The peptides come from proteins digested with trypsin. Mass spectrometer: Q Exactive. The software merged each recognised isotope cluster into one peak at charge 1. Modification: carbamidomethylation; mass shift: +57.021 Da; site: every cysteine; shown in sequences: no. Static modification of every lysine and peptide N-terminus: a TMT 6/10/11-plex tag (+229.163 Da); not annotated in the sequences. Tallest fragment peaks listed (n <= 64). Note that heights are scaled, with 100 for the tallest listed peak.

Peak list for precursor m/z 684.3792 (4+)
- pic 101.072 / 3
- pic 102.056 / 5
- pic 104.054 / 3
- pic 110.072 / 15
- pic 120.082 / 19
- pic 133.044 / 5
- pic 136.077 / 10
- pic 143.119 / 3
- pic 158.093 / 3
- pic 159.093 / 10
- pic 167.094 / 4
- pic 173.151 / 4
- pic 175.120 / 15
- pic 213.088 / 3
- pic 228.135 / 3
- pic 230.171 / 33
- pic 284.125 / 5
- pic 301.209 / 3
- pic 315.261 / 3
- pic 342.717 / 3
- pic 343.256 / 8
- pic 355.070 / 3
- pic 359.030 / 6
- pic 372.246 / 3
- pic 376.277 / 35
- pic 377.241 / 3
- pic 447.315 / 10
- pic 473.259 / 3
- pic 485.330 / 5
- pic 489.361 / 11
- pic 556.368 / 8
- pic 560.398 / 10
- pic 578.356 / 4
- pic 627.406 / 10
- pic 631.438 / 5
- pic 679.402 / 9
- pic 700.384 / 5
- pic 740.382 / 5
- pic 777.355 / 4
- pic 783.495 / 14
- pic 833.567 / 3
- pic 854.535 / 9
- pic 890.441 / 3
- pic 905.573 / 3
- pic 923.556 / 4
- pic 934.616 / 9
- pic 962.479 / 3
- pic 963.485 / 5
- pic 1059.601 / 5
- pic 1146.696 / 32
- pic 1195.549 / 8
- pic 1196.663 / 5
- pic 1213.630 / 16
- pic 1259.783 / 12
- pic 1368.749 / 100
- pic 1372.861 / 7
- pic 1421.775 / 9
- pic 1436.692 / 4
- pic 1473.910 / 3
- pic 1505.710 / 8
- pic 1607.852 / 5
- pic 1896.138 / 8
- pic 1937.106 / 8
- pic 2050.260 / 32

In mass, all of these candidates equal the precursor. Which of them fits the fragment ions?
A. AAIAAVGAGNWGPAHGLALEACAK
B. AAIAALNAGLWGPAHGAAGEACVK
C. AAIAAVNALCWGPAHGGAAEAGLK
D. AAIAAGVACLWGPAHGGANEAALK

D, which is AAIAAGVACLWGPAHGGANEAALK. Match counts for b and y ions: 9 for A, 7 for B, 7 for C and 15 for D.

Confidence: very high, 99%
What each peak is: 102.056 -> imm. E; 110.072 -> imm. H; 133.044 -> imm. C(cam); 159.093 -> imm. W; 228.135 -> int. AGV; 230.171 -> cleaved tag; 301.209 -> b1; 372.246 -> b2; 376.277 -> y1; 485.330 -> b3; 489.361 -> y2; 556.368 -> b4; 560.398 -> y3; 627.406 -> b5; 631.438 -> y4; 783.495 -> b7; 854.535 -> b8; 1059.601 -> y9; 1196.663 -> y10; 1421.775 -> y13; 1607.852 -> y14